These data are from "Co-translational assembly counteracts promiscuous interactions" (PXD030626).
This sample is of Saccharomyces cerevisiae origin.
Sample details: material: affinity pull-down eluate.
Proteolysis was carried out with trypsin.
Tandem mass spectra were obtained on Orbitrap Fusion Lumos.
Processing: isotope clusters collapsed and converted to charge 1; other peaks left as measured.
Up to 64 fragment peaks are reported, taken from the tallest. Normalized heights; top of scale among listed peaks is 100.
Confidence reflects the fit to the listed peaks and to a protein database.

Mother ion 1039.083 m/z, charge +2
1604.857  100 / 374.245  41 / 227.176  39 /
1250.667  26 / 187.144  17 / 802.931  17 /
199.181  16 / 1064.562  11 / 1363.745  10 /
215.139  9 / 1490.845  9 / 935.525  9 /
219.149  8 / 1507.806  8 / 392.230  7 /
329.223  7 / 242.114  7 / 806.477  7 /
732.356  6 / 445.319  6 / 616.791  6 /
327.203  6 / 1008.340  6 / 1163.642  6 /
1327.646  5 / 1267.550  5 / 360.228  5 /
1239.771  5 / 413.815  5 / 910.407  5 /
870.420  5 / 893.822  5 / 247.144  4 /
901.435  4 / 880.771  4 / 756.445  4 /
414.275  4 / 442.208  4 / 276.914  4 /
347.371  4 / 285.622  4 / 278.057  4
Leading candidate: LIFVPGSISVEEAFNTLIK (0.99)
Modifications: none | Elemental formula: C98H157N21O28 | Theoretical neutral mass: 2076.1507 Da | Intensity explained: 73% | Backbone bonds with an ion: 10 of 18 | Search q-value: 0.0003 | Protein: Protein SDS24 (SDS24, P38314) | Location: 119-137 | Species: Saccharomyces cerevisiae | Measured neutral mass: 2076.151 Da | Order not shown by the fragments: G6-S7, A13-K19
Marked peaks:
806.477 y_7
935.525 y_8 +E
1064.562 y_9 +E
1163.642 y_10 +V
1250.667 y_11 +S
1363.745 y_12 +I
1507.806 y_14 +GS
1604.857 y_15 +P
802.931 y_15(2+)
227.176 b_2 +LI
374.245 b_3 +F
199.181 a_2
187.144 internal-TL-28
215.139 internal-TL
219.149 internal-FV-28
242.114 internal-PGS
247.144 internal-FV
360.228 internal-IFV